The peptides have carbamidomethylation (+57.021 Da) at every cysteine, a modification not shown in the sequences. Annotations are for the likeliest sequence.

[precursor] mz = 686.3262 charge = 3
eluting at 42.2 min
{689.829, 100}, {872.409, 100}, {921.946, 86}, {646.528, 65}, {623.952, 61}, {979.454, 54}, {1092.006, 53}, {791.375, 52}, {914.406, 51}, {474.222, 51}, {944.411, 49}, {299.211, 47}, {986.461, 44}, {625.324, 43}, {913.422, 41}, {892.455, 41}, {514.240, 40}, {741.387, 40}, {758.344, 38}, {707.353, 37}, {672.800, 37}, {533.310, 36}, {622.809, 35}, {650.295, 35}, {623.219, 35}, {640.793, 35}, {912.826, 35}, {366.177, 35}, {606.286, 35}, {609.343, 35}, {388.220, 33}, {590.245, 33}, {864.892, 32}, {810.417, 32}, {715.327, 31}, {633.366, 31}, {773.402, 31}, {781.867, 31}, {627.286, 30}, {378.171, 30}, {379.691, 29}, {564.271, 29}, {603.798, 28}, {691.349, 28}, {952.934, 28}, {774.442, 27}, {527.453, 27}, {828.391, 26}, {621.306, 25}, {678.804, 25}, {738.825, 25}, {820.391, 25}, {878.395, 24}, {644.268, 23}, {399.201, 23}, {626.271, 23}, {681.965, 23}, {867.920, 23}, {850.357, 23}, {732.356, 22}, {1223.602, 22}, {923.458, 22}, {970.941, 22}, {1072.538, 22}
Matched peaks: 514.240 -> y4 | 828.391 -> y7 | 986.461 -> y9 | 621.306 -> y12^2 | 689.829 -> y13^2 | 872.409 -> y16^2 | 921.946 -> y17^2 | 979.454 -> y18^2 | 1223.602 -> y12-H2O | 781.867 -> y15-H2O^2 | 913.422 -> y17-NH3^2 | 970.941 -> y18-NH3^2 | 606.286 -> b12-H2O^2 | 820.391 -> b16-H2O^2
Best candidate: VDVYTTHSPAGTSVQNMLH (85%)
Mods: none; Molecular formula: C88H137N25O30S; Theoretical neutral mass: 2055.9684 Da; Mass error: -5.6 ppm; Matched intensity: 28%; Measured neutral mass: 2055.957 Da; Specificity: one end was not made by the enzyme; Order not fixed by the main ion series: Y4-T6, S8-A10, G11-T12, S13-Q15, N16-H19

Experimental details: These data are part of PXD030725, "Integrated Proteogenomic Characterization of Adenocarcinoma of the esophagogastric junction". Sample from Homo sapiens. Proteomic and phosphoproteomic profiling of esophagogastric junction adenocarcinoma tumors and paired normal adjacent tissues from patients. The design supports tumor versus normal adjacent tissue comparisons and comparison of proteomic subtypes among tumors. The sample: material: esophagogastric junction tissue. Proteins were subjected to digestion with trypsin. Spectra were acquired on autoflex.